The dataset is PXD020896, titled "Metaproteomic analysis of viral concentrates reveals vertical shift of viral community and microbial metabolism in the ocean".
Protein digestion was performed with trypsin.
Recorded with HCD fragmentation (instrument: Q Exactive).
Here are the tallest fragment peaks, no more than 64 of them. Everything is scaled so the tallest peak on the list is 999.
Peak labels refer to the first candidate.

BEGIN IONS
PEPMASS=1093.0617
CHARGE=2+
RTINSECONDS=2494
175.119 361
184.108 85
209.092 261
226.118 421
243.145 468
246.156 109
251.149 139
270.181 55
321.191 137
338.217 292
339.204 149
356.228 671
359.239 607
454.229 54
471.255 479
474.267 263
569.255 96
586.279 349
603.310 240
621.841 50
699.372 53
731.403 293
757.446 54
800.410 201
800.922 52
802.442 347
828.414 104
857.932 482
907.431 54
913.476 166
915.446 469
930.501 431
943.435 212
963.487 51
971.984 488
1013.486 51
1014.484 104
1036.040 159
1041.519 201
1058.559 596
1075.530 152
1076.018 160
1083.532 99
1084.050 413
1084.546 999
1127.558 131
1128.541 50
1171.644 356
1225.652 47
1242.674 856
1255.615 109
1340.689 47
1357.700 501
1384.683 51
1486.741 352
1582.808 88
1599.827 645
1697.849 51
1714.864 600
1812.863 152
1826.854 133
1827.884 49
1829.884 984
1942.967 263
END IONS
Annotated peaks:
* 175.119 = y1
* 226.118 = b2-17
* 243.145 = b2
* 246.156 = y2
* 338.217 = b3-18
* 339.204 = b3-17
* 356.228 = b3
* 359.239 = y3
* 454.229 = b4-17
* 471.255 = b4
* 474.267 = y4
* 569.255 = b5-17
* 586.279 = b5
* 603.310 = y5
* 621.841 = y11^2
* 699.372 = b6
* 731.403 = y6
* 800.410 = y14^2
* 802.442 = y7
* 828.414 = b7
* 857.932 = y15^2
* 913.476 = y8-17
* 915.446 = y16^2
* 930.501 = y8
* 943.435 = b8
* 963.487 = y17-17^2
* 971.984 = y17^2
* 1014.484 = b9
* 1036.040 = y18^2
* 1041.519 = y9-17
* 1058.559 = y9
* 1084.050 = precursor-18^2
* 1084.546 = precursor-17^2
* 1127.558 = b10
* 1171.644 = y10
* 1225.652 = y11-17
* 1242.674 = y11
* 1255.615 = b11
* 1340.689 = y12-17
* 1357.700 = y12
* 1486.741 = y13
* 1582.808 = b14
* 1599.827 = y14
* 1697.849 = y15-17
* 1714.864 = y15
* 1812.863 = y16-17
* 1826.854 = b16
* 1829.884 = y16
* 1942.967 = y17
ID: NKLN(+0.98)DLEDALQQAKEDLAR
Confidence: 0.99
Monoisotopic mass: 2184.1022 Da | Error: +3.0 ppm | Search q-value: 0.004 | Order not fixed by the main ion series: none